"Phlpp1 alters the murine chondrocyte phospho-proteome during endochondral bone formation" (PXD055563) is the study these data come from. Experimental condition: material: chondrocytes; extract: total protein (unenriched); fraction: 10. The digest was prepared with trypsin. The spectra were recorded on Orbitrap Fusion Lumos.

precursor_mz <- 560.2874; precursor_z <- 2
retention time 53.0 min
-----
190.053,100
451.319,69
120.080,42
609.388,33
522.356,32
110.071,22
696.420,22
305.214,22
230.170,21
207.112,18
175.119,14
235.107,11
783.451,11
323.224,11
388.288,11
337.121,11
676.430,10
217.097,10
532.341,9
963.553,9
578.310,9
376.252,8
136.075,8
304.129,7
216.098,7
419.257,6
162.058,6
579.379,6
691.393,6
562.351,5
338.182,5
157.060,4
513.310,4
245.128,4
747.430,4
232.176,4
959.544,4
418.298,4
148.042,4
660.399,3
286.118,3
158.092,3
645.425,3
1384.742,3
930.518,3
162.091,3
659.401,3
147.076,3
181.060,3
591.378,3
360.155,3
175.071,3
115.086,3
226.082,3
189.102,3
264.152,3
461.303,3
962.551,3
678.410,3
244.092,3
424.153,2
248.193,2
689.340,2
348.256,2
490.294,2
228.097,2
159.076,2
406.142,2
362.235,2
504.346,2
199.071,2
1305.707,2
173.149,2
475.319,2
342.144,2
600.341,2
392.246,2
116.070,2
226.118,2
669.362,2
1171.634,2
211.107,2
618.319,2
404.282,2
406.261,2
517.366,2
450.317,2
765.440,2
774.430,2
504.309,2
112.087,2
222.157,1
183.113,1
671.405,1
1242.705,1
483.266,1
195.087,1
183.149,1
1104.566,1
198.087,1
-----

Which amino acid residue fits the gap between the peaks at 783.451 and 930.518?
The gap equals 147.067 and corresponds to phenylalanine (F), which has a residue mass of 147.068.

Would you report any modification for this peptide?
Yes. Modification(s): acetylation on the N-terminus, oxidation on M1 and a TMTpro tag on K7.

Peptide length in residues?
7 amino acid residues.

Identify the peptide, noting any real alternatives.
(+42.01)-M(+15.99)FSSSAK(+304.21), probability 99%

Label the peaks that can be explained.
F immonium 120.080
internal SS-28 147.076
internal SS-18 157.060
internal SA 159.076
a1 162.058
internal SS 175.071
b1 190.053
internal FS-28 207.112
internal FS-18 217.097
internal FS 235.107
tag ion 305.214
b2 337.121
b3-64 360.155
b3-18 406.142
b3 424.153
y1 451.319
y2-18 504.346
y2 522.356
y3-18 591.378
y3 609.388
y4-18 678.410
y4 696.420
y5-18 765.440
y5 783.451
y6 930.518

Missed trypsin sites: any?
There are none.